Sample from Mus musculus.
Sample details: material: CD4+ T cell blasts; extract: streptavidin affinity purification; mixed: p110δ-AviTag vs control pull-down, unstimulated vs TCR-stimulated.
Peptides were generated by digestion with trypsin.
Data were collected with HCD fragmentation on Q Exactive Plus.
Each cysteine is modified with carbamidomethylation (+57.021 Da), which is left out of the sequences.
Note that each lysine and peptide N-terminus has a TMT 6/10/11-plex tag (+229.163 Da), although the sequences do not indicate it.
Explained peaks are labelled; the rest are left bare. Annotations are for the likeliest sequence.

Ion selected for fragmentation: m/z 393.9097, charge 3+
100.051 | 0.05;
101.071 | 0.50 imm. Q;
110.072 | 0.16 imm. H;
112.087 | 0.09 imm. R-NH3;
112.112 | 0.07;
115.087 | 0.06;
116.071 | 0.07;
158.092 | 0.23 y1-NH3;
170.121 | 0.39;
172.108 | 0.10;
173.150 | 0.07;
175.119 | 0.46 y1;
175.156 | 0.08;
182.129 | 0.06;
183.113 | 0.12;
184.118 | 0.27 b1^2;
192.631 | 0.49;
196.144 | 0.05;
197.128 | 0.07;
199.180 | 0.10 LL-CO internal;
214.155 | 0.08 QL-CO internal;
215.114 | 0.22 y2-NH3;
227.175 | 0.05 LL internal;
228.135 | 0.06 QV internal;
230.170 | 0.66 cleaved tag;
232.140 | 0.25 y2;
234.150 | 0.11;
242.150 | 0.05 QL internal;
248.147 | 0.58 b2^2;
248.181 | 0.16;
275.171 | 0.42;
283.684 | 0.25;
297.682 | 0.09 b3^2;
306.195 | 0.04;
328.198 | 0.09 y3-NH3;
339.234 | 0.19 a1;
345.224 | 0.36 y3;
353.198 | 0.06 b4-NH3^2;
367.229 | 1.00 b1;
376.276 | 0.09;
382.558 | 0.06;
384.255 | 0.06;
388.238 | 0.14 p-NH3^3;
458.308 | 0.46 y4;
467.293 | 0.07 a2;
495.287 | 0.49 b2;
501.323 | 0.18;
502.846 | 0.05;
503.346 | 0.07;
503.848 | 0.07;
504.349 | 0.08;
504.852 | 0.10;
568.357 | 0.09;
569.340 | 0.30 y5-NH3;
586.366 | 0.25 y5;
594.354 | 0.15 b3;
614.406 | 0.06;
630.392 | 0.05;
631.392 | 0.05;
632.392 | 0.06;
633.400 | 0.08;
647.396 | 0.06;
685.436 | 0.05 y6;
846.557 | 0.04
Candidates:
- HQVQLLGR, 99%
Modified residues: only the fixed ones
Molecular formula: C49[13C]4H91N16[15N]O13
Monoisotopic mass: 1178.7087 Da
Precursor mass error: -1.2 ppm
Explained intensity: 66%
Backbone bonds with an ion: 7 of 7
Protein: Probable ATP-dependent RNA helicase DDX23 (Ddx23, D3Z0M9)
Protein positions: 293-300
Organism: Mus musculus
Order not shown by the fragments: none